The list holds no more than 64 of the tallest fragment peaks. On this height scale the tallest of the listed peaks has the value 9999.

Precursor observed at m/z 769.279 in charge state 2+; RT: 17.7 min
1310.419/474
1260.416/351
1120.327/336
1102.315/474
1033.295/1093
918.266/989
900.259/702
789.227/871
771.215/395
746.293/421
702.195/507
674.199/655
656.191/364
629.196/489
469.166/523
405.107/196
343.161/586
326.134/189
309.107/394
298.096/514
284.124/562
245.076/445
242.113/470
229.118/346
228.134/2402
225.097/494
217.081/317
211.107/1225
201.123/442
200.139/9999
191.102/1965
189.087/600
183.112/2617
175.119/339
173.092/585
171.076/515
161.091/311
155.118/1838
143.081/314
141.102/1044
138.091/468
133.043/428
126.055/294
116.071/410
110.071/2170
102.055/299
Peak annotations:
102.055 → imm E
110.071 → imm H
133.043 → imm C(cam)
161.091 → internal-ST-CO
171.076 → internal-ST-H2O
173.092 → y2-H2O
189.087 → internal-ST
191.102 → y2
200.139 → a2
201.123 → internal-LD-CO
211.107 → b2-NH3
217.081 → internal-SE
225.097 → internal-HS
228.134 → b2
229.118 → internal-LD
245.076 → internal-DE
298.096 → internal-C[Carbamidomethyl]H
326.134 → b3-NH3
343.161 → b3
405.107 → internal-DEC[Carbamidomethyl]
469.166 → internal-HSED
746.293 → y7
1260.416 → b10
1310.419 → y11
ID: NLDEC[Carbamidomethyl]C[Carbamidomethyl]HSEDSTA [0.80]

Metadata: Species sampled: Equus caballus. Proteolytic enzyme: trypsin. Spectra from Q Exactive.